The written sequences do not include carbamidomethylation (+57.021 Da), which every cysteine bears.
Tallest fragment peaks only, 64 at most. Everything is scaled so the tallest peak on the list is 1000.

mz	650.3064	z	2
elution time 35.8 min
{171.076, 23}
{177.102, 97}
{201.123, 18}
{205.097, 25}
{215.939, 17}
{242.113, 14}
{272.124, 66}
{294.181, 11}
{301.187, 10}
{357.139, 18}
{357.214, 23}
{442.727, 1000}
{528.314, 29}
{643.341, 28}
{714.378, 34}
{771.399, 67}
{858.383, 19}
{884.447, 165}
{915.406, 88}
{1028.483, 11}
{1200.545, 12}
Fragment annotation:
294.181: y2+
858.383: y8+
915.406: y9+
1028.483: y10+
1200.545: y12+
272.124: b3+
Likeliest peptide: VGDIGSSSSTDFK
Reliability: 0.90
Mods: none; Elemental formula: C54H86N14O23; Theoretical neutral mass: 1298.5990 Da; Bonds covered: 5 of 12; Species: Bos taurus; Observed mass: 1298.598 Da; Residues the ladder does not order: G2-D3, S6-D11, F12-K13

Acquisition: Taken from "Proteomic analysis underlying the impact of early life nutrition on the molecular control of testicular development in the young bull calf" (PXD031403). The material is from Bos taurus. Proteolysis: trypsin. Recorded with HCD fragmentation (instrument: Q Exactive).